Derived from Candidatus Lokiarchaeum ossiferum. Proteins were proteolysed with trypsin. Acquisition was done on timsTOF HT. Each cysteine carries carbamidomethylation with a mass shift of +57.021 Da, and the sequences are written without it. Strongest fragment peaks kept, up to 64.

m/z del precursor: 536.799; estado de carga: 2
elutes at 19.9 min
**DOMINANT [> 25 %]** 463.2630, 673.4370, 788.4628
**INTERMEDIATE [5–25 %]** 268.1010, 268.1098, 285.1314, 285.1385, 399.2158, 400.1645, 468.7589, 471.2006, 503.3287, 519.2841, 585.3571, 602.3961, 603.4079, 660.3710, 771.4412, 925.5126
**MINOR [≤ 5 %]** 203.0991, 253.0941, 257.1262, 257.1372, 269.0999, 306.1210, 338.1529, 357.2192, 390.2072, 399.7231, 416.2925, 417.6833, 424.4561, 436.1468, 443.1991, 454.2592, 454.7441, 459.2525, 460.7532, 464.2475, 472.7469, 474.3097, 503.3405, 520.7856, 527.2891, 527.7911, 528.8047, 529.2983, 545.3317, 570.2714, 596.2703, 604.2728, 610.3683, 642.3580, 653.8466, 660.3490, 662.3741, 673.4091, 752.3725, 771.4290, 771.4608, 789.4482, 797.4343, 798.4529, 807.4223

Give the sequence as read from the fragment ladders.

Neutral precursor mass: 1071.583 Da, from m/z 536.799 at charge 2+.

y series from the C-terminal end, starting value H2O + H+ (19.018):
y? 416.2925: +397.2747 = an unresolved gap
y? 503.3287: +87.0362 = S
y? 602.3961: +99.0674 = V
y? 673.4370: +71.0409 = A
y? 788.4628: +115.0258 = D
y? 925.5126: +137.0498 = H
Between the last y ion and the whole peptide (MH+): 147.08 = F

b-ion series, N-terminus onward, starting at 1.007 (a proton):
b2 285.1314: +284.1241 = a gap, perhaps F + H
b3 400.1645: +115.0331 = D
b4 471.2006: +71.0361 = A
b5 570.2714: +99.0708 = V

These singly charged ions give only part of the sequence: FHDAVS(397.2747 Da).

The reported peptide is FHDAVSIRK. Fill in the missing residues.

397.2747 Da is IRK, whose residues add up to 397.280.
Whole peptide: calculated 1071.583 Da, measured 1071.583.

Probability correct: 99%
Labelled peaks:
253.0941  HD internal
257.1372  a2
285.1314  b2
400.1645  b3
416.2925  y3
443.1991  a4
454.2592  y8-H2O++
454.7441  b8-H2O++
463.2630  y8++
471.2006  b4
503.3287  y4
527.7911  parent-H2O++
570.2714  b5
602.3961  y5
673.4370  y6
752.3725  b7-H2O
771.4412  y7-NH3
788.4628  y7
925.5126  y8